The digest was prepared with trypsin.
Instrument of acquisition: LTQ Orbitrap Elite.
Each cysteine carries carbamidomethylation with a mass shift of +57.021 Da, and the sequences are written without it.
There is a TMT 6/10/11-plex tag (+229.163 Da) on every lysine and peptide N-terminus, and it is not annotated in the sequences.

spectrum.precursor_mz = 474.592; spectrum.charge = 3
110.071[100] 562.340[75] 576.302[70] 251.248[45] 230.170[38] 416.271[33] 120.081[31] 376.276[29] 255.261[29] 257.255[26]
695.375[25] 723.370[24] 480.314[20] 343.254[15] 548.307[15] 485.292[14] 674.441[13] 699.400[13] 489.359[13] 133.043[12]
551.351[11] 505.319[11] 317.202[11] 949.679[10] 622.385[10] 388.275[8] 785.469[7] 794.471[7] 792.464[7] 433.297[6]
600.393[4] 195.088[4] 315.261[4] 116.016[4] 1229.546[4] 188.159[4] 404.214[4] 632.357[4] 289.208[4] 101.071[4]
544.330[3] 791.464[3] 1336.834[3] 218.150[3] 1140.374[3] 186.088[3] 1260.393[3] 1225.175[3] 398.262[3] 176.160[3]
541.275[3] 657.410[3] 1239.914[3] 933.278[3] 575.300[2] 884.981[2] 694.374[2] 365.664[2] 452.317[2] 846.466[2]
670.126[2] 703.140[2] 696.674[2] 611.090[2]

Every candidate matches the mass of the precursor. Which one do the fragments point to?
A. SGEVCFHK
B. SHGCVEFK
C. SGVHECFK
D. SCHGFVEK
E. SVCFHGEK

E fits best.

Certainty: 0.99
Assigned peaks:
y1: 376.276
y2: 505.319
y3: 562.340
y4: 699.400
y5: 846.466
b1: 317.202
b2: 416.271
b3: 576.302
b4: 723.370
y3-H2O: 544.330
b2-H2O: 398.262
a1: 289.208
a2: 388.275
a3: 548.307
a4: 695.375
HG internal: 195.088
immonium H: 110.071
immonium F: 120.081
immonium C(cam): 133.043
cleaved tag: 230.170